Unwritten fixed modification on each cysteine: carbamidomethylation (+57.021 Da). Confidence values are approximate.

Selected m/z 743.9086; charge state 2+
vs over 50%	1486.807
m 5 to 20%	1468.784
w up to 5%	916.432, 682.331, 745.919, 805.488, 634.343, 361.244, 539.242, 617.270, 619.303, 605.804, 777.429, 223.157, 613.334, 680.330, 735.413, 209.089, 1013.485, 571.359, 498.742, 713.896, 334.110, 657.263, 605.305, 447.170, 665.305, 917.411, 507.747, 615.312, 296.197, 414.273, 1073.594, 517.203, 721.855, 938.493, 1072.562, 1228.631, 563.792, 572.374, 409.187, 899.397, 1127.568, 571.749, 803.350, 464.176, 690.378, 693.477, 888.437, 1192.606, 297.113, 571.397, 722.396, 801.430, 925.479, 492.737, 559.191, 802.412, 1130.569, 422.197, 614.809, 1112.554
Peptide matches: {"NRTFYFSPITLK": 0.90}
Precursor error: +3.1 ppm; Cleavages seen: 4 of 11; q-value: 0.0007; Neutral mass: 1485.803 Da; Stretches of unproven order: N1-Y5, F6-S7, T10-K12
Peak identities: y3+ at 361.24, y7+ at 805.49, b5+ at 682.33, b7+ at 916.43, b8+ at 1013.49, b9++ at 563.79, b5-NH3+ at 665.31, b7-NH3+ at 899.40, b10-H2O++ at 605.31, b10-NH3++ at 605.80, a7+ at 888.44, p+ at 1486.81

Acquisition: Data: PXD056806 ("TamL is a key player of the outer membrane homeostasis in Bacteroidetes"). Source species: Flavobacterium johnsoniae. Recorded for this sample: medium: CYE medium. The sample was digested using trypsin. Spectrometer: timsTOF Pro.